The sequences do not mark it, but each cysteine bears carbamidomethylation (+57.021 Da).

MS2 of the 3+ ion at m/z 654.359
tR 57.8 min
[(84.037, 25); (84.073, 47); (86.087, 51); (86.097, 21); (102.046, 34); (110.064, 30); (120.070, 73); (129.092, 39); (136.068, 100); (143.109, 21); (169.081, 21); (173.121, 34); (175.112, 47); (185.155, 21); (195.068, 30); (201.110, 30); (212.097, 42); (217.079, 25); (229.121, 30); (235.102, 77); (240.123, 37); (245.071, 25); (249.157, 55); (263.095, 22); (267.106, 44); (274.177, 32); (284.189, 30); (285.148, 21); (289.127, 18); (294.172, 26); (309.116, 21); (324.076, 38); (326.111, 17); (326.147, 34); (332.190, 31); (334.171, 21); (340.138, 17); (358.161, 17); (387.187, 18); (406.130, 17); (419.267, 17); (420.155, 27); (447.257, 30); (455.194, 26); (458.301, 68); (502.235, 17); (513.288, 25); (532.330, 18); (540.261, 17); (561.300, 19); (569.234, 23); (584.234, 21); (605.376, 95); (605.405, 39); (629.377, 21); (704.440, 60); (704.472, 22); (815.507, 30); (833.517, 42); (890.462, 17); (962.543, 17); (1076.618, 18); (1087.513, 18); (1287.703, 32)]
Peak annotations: 86.10 = Imm-L/I, 175.11 = y1, 274.18 = y2, 284.19 = b3, 326.15 = int(NPN), 332.19 = int(FAL), 334.17 = int(GIY), 358.16 = int(EEV), 419.27 = a4, 447.26 = b4, 458.30 = y4, 584.23 = int(PNNEE), 605.38 = y5, 704.44 = y6, 815.51 = y7-H2O, 833.52 = y7, 962.54 = y8, 1287.70 = y11
Possible peptides:
  LGIYINPNNEEVFALVR: confident, 99%
Mods: none; Chemical formula: C90H141N23O26; Calculated monoisotopic mass: 1960.0418 Da

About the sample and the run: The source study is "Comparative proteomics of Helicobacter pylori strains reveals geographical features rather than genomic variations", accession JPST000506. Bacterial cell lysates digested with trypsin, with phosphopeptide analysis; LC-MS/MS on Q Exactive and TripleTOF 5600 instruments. Conditions of this sample: organism: Helicobacter pylori. The proteins had been digested by trypsin.